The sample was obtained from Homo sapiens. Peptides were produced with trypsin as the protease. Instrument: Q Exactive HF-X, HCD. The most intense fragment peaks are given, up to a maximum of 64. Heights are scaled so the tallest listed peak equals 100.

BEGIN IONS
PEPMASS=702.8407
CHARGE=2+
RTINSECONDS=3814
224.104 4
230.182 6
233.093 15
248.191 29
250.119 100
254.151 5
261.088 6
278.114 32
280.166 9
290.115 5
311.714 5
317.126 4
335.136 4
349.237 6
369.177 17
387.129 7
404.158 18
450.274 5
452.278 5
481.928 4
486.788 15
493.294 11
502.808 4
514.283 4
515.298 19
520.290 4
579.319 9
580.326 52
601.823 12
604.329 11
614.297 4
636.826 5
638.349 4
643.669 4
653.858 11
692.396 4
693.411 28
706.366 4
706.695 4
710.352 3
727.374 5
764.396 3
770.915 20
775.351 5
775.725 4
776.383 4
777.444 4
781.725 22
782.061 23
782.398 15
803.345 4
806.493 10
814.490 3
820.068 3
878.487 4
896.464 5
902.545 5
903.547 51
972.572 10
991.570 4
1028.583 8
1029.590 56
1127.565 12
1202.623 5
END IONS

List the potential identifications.
NYGS(+79.97)PLISGSTPK(+4.03)
Estimated probability: 0.99
Not ruled out: none found

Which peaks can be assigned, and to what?
- 230.182: y2-H2O
- 248.191: y2
- 250.119: a2
- 261.088: b2-NH3
- 278.114: b2
- 317.126: b3-H2O
- 335.136: b3
- 349.237: y3
- 404.158: b4-H3PO4
- 452.278: y9++
- 486.788: y10-H3PO4++
- 493.294: y5
- 515.298: y11-H3PO4++
- 580.326: y6
- 614.297: b6-H3PO4
- 653.858: p-H3PO4++
- 693.411: y7
- 727.374: b7-H3PO4
- 806.493: y8
- 903.547: y9
- 972.572: y10-H3PO4
- 1029.590: y11-H3PO4
- 1127.565: y11

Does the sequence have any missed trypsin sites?
The peptide contains none.